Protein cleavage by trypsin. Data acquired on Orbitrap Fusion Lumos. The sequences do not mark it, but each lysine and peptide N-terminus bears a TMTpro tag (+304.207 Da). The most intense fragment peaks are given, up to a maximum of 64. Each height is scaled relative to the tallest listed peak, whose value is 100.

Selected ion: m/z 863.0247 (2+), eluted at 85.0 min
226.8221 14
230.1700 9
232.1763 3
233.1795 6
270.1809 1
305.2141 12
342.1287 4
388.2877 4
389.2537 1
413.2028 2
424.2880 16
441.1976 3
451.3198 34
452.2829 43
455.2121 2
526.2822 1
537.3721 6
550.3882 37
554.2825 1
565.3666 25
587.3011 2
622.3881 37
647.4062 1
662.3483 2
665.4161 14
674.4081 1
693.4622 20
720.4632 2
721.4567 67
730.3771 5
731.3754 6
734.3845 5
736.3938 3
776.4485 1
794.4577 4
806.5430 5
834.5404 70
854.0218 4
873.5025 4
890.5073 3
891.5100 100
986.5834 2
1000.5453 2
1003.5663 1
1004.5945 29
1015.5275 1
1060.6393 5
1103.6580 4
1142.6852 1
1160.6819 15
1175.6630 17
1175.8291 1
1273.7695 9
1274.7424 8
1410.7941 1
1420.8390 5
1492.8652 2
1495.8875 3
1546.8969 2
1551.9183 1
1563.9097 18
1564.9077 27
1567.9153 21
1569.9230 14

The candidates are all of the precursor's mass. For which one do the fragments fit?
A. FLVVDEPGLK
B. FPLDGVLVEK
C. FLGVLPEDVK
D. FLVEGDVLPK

Answer: C
Count the b and y ions that match: 6 for A, 4 for B, 17 for C and 6 for D.

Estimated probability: 0.99
Fragment matches: 891.5100 y5; 834.5404 b5; 721.4567 b4; 452.2829 b1; 550.3882 y2; 622.3881 b3; 451.3198 y1; 1004.5945 y6; 565.3666 b2; 693.4622 a4; 1175.6630 b8; 424.2880 a1; 1160.6819 y8; 665.4161 y3; 305.2141 whole tag; 1273.7695 y9; 1274.7424 b9; 537.3721 a2; 806.5430 a5; 1060.6393 b7; 342.1287 internal PED; 854.0218 precursor-H2O²⁺; 1103.6580 y7; 794.4577 y4; 873.5025 y5-H2O; 441.1976 internal PEDV; 455.2121 internal LPED; 986.5834 y6-H2O; 776.4485 y4-H2O; 647.4062 y3-H2O; 270.1809 internal LGV